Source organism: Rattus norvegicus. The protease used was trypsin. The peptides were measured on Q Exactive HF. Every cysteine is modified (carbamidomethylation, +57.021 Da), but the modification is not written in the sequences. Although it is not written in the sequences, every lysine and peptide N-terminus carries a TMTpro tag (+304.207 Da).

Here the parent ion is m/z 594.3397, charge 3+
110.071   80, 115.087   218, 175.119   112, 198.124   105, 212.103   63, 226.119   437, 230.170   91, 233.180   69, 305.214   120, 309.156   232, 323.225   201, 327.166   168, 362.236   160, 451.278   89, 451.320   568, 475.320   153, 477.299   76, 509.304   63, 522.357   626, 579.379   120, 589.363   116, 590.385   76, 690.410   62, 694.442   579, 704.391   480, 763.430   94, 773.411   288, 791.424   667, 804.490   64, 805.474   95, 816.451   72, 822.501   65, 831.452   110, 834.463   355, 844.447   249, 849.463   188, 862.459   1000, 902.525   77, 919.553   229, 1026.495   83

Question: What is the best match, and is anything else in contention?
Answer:
1) GLNDSAPQTAAK [0.99]

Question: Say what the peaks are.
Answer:
ion	m/z
y1 +K	451.320
y2 +A	522.357
y4 +TA	694.442
y5 +Q	822.501
y6 +P	919.553
b1 +G	362.236
b2 +L	475.320
b3 +N	589.363
b4 +D	704.391
b5 +S	791.424
b6 +A	862.459
y5-H2O	804.490
y5-NH3	805.474
y6-NH3	902.525
y6-H2O++	451.278
b5-H2O	773.411
b6-H2O	844.447
a5	763.430
a6	834.463
internal PQ-CO	198.124
internal PQ	226.119
internal PQT-H2O	309.156
internal PQT	327.166
cleaved tag	305.214

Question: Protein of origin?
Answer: BTB/POZ domain-containing protein 8 (Btbd8, D4A0X3), residues 809 to 820.

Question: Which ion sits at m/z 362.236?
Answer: The identity of the m/z 362.236 peak is b1: the first residue (G), charge 1+.